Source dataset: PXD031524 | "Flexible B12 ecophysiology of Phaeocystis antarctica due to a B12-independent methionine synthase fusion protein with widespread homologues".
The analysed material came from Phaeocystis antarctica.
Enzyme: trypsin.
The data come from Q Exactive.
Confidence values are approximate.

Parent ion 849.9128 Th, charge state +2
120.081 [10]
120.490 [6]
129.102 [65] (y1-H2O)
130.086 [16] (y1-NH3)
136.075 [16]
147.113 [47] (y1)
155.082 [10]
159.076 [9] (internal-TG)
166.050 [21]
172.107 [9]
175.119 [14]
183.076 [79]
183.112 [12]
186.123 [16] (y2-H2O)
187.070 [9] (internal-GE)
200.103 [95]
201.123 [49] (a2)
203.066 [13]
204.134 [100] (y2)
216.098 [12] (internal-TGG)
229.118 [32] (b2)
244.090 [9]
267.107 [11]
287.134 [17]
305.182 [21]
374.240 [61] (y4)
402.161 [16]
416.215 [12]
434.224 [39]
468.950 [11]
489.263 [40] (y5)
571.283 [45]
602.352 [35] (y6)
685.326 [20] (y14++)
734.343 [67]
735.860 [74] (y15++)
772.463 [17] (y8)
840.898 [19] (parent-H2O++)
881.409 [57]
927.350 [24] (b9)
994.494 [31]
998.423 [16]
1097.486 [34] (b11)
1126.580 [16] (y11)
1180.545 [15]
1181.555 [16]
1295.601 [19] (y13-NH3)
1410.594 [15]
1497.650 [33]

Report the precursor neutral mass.
Neutral mass: 1697.811 Da; formula: (m/z − 1.00728) × 2.

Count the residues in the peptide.
The peptide is 17 residues long.

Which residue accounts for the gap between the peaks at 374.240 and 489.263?
For a gap of 115.023, the match is aspartate (D), with residue mass 115.027.

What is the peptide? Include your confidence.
{"EVTGGEGC(cam)HAVIDGIGK": "99%"}

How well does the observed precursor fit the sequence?
m/z (calc) = 849.9094; error = +4.0 ppm.

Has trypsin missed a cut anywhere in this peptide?
Missed cleavages: none.

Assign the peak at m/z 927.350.
m/z 927.350 corresponds to b9, i.e. the first 9 residues (EVTGGEGCH), charge 1+.